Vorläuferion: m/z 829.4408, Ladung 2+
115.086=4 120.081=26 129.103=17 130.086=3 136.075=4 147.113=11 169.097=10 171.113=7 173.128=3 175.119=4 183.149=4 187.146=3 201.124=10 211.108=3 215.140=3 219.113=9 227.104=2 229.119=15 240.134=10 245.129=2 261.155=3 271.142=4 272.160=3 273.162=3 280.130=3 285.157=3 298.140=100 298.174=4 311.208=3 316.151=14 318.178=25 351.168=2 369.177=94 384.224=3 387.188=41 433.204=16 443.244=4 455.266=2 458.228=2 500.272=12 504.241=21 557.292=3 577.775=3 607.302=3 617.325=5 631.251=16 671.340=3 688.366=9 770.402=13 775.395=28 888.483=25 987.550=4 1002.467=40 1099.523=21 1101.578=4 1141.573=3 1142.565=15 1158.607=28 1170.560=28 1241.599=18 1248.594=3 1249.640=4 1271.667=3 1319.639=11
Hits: {"(fo)-SLSALGNVISALADGNK": 0.90}
PTMs: formylation on the N-terminus
Elemental formula: C70H120N20O26
Precursor error: -0.7 ppm
Explained intensity: 66%
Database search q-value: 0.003
Measured neutral mass: 1656.867 Da
Stretches of unproven order: S1-L2
Annotated peaks:
115.086=4 [?] 120.081=26 [?] 129.103=17 [y1-H2O+] 130.086=3 [y1-NH3+] 136.075=4 [?] 147.113=11 [y1+] 169.097=10 [?] 171.113=7 [LG internal] 173.128=3 [?] 175.119=4 [?] 183.149=4 [?] 187.146=3 [?] 201.124=10 [a2+] 211.108=3 [b2-H2O+] 215.140=3 [?] 219.113=9 [?] 227.104=2 [?] 229.119=15 [b2+] 240.134=10 [?] 245.129=2 [?] 261.155=3 [y2+] 271.142=4 [GNV internal] 272.160=3 [LSA internal] 273.162=3 [?] 280.130=3 [?] 285.157=3 [LGN internal] 298.140=100 [b3-H2O+] 298.174=4 [?] 311.208=3 [?] 316.151=14 [b3+] 318.178=25 [y3+] 351.168=2 [?] 369.177=94 [b4-H2O+] 384.224=3 [LGNV internal] 387.188=41 [b4+] 433.204=16 [y4+] 443.244=4 [?] 455.266=2 [?] 458.228=2 [?] 500.272=12 [b5+] 504.241=21 [y5+] 557.292=3 [b6+] 577.775=3 [?] 607.302=3 [?] 617.325=5 [y6+] 631.251=16 [?] 671.340=3 [b7+] 688.366=9 [y7+] 770.402=13 [b8+] 775.395=28 [y8+] 888.483=25 [y9+] 987.550=4 [y10+] 1002.467=40 [?] 1099.523=21 [?] 1101.578=4 [y11+] 1141.573=3 [y12-NH3+] 1142.565=15 [?] 1158.607=28 [y12+] 1170.560=28 [?] 1241.599=18 [?] 1248.594=3 [?] 1249.640=4 [?] 1271.667=3 [?] 1319.639=11 [?]

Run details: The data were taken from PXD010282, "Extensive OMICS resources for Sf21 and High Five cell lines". Species listed for the study: Spodoptera frugiperda and Trichoplusia ni. Experimental condition: strain: Sf21; material: cells; extract: tryptic peptides, high pH reversed-phase prefractionated; method: MaxQuant Andromeda peak list, HCD FTMS. Proteins were cut into peptides with trypsin. The software merged each recognised isotope cluster into one peak at charge 1.